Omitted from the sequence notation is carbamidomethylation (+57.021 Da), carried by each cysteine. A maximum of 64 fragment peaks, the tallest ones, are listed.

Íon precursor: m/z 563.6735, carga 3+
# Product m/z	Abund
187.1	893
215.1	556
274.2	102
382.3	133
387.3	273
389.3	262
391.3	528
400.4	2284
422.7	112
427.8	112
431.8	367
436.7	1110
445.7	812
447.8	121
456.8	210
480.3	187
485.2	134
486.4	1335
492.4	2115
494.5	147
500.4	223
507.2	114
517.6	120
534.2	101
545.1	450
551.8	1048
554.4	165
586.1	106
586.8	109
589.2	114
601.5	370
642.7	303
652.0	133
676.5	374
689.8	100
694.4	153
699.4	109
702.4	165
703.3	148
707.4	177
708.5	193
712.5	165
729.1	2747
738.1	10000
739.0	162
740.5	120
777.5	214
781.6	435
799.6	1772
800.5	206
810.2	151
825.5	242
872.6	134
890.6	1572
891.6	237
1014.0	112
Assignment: TLPQHVTLPTTLIVR
Confidence: very high
Competing matches: none
Molecular formula: C77H133N21O21 | Monoisotopic mass: 1687.9985 Da | Precursor error: +0.1 ppm | Intensity explained: 79% | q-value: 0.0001 | Source protein: HTH-type transcriptional repressor MelR (melR, O34829) | Residues whose order the peaks leave open: T1-L2, P3-V6, P9-T10, I13-R15
Interpreted peaks: {"387.3": "y3", "500.4": "y4", "601.5": "y5", "799.6": "y7", "400.4": "y7(2+)", "456.8": "y8(2+)", "738.1": "y13(2+)", "492.4": "y13(3+)", "215.1": "b2", "676.5": "b6", "777.5": "b7", "389.3": "b7(2+)", "890.6": "b8", "445.7": "b8(2+)", "545.1": "b10(2+)", "781.6": "y7-H2O", "391.3": "y7-H2O(2+)", "729.1": "y13-H2O(2+)", "436.7": "b8-H2O(2+)", "187.1": "a2", "800.5": "y7 13C", "891.6": "b8 13C"}

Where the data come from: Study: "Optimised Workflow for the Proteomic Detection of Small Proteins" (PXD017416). In terms of species, the sample is from Bacillus subtilis subsp. subtilis str. 168. Sample details: strain: 168 trp+; material: cells; extract: trypsin digest; method: LTQ Orbitrap Elite, CID. Proteolytic enzyme: trypsin. Fragmentation = CID. Low-resolution MS/MS; allow 0.5 m/z on fragment masses.